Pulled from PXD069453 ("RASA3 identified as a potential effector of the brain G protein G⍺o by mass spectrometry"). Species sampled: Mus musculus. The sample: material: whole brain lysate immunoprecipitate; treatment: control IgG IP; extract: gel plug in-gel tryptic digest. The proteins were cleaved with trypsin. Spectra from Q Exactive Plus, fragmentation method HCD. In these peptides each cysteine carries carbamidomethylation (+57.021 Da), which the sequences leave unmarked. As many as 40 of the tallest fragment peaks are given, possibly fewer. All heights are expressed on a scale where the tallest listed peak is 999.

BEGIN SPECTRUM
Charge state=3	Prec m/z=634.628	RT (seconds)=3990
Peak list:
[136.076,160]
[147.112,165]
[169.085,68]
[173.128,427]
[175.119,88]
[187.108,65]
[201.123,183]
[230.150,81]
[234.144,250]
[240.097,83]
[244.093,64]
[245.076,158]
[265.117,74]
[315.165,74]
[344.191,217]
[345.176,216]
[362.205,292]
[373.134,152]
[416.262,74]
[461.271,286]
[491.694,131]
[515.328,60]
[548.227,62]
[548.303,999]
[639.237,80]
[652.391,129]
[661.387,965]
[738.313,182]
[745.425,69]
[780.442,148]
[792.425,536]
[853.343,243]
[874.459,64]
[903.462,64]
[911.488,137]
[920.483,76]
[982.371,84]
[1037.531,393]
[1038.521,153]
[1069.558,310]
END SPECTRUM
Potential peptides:
1. M(ox)SM(ox)KEVDEQMLSVQSK 99%
Matched intensity: 73%
Cleavages seen: 11 of 15
Source protein: Tubulin beta-4A chain (Tubb4a, Q9D6F9)
Residues: 321-336
Neutral mass: 1900.862 Da
Stretches of unproven order: M1-E5
Ion assignments: y5 (548.30), y6 (661.39), y7 (792.43), int. LS-CO (173.13), y3 (362.21), y4 (461.27), y2 (234.14), b7 (853.34), y3-H2O (344.19), y3-NH3 (345.18), int. LS (201.12), b6 (738.31), y1 (147.11), int. DE (245.08), int. DEQ (373.13), b8 2+ (491.69), b8 (982.37), b5 (639.24), y8 (920.48), int. SVQ (315.17), int. SV (187.11), y8-NH3 (903.46)